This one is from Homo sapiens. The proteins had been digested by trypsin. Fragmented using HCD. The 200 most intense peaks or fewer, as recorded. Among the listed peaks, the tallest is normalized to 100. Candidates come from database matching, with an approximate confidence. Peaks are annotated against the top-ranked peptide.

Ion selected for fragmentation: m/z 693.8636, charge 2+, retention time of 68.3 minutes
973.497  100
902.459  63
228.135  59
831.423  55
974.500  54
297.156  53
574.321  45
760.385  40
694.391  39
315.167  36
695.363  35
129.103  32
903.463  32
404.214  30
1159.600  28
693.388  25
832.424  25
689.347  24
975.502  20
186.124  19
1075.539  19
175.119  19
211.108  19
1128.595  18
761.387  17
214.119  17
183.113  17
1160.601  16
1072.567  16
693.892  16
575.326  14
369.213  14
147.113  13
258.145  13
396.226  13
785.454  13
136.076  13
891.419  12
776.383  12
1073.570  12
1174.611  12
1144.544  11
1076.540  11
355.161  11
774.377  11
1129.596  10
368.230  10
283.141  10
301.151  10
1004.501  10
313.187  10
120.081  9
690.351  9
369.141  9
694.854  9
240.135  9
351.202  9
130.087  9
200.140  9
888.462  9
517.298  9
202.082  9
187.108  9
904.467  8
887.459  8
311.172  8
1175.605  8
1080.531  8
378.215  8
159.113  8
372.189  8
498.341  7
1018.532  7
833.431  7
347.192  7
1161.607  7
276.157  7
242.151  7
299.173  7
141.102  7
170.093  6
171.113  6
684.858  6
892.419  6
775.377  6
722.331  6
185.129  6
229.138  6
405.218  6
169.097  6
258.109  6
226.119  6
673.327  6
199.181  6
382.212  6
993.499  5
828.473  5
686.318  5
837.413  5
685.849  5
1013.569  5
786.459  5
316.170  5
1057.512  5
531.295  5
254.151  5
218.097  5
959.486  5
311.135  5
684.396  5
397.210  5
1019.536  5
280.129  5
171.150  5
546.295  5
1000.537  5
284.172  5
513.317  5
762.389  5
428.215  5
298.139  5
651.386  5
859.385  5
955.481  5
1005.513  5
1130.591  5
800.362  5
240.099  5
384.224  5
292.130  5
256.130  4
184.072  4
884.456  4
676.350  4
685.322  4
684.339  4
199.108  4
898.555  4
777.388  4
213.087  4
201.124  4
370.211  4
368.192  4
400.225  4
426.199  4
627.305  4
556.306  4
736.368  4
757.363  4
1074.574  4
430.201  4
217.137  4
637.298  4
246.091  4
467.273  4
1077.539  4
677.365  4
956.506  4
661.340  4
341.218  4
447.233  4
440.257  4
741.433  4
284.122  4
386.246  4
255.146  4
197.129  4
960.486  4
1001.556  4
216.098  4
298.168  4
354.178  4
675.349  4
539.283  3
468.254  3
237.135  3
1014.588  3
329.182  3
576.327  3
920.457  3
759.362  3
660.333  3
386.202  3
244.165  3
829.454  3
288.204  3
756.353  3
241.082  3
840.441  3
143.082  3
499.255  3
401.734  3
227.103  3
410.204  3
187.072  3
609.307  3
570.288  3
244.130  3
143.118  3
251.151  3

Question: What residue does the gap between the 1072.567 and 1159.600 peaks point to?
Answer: The separation is 87.033, consistent with serine (S) at residue mass 87.032.

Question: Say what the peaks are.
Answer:
  129.103 y1-18
  130.087 y1-17
  143.082 internal AA
  143.118 internal VA-28
  147.113 y1
  159.113 internal SV-28
  169.097 internal SV-18
  171.113 internal VA
  184.072 internal NS-18
  187.072 internal AN(+0.98)
  187.108 internal SV
  200.140 a2
  202.082 internal NS
  211.108 b2-17
  214.119 internal AAA
  228.135 b2
  229.138 b2 isotope
  242.151 internal VAA
  258.109 internal AAN(+0.98)
  258.145 y2-18
  276.157 y2
  283.141 internal NSV-18
  297.156 b3-18
  298.139 b3-17
  299.173 internal GLGA
  301.151 internal NSV
  313.187 internal VAAA
  315.167 b3
  316.170 b3 isotope
  329.182 y3-18
  347.192 y3
  372.189 internal NSVA
  386.202 y4-18
  396.226 b4-18
  397.210 b4-17
  404.214 y4
  405.218 y4 isotope
  517.298 y5
  539.283 b6-17
  556.306 b6
  574.321 y6
  575.326 y6 isotope
  576.327 y6 2nd isotope
  684.858 prec-18^2+
  689.347 y7
  690.351 y7 isotope
  760.385 y8
  761.387 y8 isotope
  762.389 y8 2nd isotope
  831.423 y9
  832.424 y9 isotope
  833.431 y9 2nd isotope
  884.456 y10-18
  902.459 y10
  903.463 y10 isotope
  904.467 y10 2nd isotope
  955.481 y11-18
  973.497 y11
  974.500 y11 isotope
  975.502 y11 2nd isotope
  1072.567 y12
  1073.570 y12 isotope
  1074.574 y12 2nd isotope
  1159.600 y13
  1160.601 y13 isotope
  1161.607 y13 2nd isotope

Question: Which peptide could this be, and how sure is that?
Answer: LNSVAAAAN(+0.98)GLGAEK [0.99]

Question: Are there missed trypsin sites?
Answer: None.

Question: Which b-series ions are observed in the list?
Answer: b2, b3 and b6.

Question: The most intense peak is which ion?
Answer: The signal at m/z 973.497 corresponds to y11, namely the last 11 residues (AAAANGLGAEK), charge 1+.